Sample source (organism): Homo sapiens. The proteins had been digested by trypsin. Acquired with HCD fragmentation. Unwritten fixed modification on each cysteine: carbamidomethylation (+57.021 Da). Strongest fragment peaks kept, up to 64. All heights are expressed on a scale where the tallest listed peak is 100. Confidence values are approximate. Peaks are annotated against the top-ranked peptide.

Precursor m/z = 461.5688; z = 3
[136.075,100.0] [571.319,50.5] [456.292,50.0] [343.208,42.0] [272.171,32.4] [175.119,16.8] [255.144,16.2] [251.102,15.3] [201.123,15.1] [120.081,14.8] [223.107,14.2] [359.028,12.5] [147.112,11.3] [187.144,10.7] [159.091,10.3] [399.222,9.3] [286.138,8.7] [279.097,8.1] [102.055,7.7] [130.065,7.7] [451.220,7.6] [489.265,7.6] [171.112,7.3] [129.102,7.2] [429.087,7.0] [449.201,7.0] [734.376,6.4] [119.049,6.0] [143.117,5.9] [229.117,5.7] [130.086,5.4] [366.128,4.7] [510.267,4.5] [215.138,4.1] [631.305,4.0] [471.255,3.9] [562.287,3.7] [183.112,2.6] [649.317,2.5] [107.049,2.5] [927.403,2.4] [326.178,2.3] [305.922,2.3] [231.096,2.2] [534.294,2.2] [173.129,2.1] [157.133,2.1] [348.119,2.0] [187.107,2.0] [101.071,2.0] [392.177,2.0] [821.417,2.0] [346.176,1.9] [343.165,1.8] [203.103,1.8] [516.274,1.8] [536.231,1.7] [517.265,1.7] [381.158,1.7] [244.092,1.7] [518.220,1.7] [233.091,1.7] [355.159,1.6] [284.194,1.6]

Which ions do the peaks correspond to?
175.119: y1 +R, 272.171: y2 +P, 343.208: y3 +A, 456.292: y4 +L, 571.319: y5 +D, 734.376: y6 +Y, 821.417: y7 +S, 171.112: b2 +LG, 284.194: b3 +L, 399.222: b4 +D, 562.287: b5 +Y, 649.317: b6 +S, 927.403: b8 +YD, 255.144: y2-NH3, 326.178: y3-NH3, 631.305: b6-H2O, 143.117: a2, 534.294: a5, 201.123: internal LD-CO, 223.107: internal YS-CO, 229.117: internal LD, 233.091: internal YS-H2O, 251.102: internal YS, 279.097: internal DY, 286.138: internal GLD, 348.119: internal DYS-H2O, 366.128: internal DYS, 392.177: internal LDY, 449.201: internal GLDY, 136.075: Y immonium

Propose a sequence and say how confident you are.
LGLDYSYDLAPR, 99%

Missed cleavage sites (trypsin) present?
Count: 0.

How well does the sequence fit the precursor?
theoretical_mz=461.5699; error=-2.3 ppm.

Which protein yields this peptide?
Phospholipase B-like 1 (PLBD1, Q6P4A8), residues 422 to 433.